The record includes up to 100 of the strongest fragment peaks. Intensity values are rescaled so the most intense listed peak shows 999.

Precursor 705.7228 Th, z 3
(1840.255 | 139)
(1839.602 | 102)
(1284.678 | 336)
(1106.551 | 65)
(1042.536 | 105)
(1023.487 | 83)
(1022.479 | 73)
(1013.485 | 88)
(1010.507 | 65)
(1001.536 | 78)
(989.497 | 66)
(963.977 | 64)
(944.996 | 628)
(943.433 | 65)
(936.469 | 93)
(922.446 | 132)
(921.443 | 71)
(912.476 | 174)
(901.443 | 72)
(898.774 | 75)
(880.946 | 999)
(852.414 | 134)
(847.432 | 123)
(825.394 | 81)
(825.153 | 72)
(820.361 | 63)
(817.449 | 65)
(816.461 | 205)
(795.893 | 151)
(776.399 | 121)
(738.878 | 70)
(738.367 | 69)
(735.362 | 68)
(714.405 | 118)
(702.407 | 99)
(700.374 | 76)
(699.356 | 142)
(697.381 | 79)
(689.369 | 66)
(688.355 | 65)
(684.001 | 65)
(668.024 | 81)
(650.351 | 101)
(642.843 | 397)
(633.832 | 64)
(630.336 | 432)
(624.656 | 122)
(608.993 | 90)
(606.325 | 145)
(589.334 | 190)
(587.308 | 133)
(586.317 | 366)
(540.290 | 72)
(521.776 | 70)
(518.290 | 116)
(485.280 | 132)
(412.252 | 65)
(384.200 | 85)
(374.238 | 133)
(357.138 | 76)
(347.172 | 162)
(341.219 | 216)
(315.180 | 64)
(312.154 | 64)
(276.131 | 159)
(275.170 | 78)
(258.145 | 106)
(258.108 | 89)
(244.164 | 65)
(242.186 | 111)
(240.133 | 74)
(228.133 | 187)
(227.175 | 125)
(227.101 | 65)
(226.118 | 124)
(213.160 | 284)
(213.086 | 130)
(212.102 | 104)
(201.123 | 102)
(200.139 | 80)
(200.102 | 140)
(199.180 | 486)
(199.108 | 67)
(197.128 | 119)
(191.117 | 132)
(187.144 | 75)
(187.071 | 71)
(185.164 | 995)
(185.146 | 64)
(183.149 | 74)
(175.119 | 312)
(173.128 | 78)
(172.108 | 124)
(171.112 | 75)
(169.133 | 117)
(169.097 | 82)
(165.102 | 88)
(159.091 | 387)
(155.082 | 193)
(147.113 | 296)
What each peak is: y1 at 175.119; y4 at 518.290; y5 at 589.334; y6 at 702.407; y7 at 816.461; y9 at 1042.536; y9²⁺ at 521.776; y13²⁺ at 795.893; y15²⁺ at 880.946; y16²⁺ at 944.996; y16³⁺ at 630.336; y17²⁺ at 1001.536; y17³⁺ at 668.024; b2 at 227.175; b11²⁺ at 650.351; y16-NH3²⁺ at 936.469; b3-H2O²⁺ at 169.133; a2 at 199.180
Peptide call: LLKGIDRYNPENLATLER
Match probability: 0.99
Mods: none | Elemental formula: C93H155N27O29 | Monoisotopic mass: 2114.1484 Da | Intensity explained: 30% | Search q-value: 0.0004 | Source protein: Eukaryotic translation initiation factor 3 subunit K (EIF3K, Q9UBQ5) | Residues: 14-31 | Organism: Homo sapiens | Observed mass: 2114.147 Da

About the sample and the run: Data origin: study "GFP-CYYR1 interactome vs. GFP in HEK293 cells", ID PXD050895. Sampled organism(s): Homo sapiens. Conditions of this sample: strain: HEK293; material: cell lysate; extract: GFP-Trap affinity pull-down. Peptides were generated by digestion with trypsin. Acquisition: HCD on Q Exactive HF-X.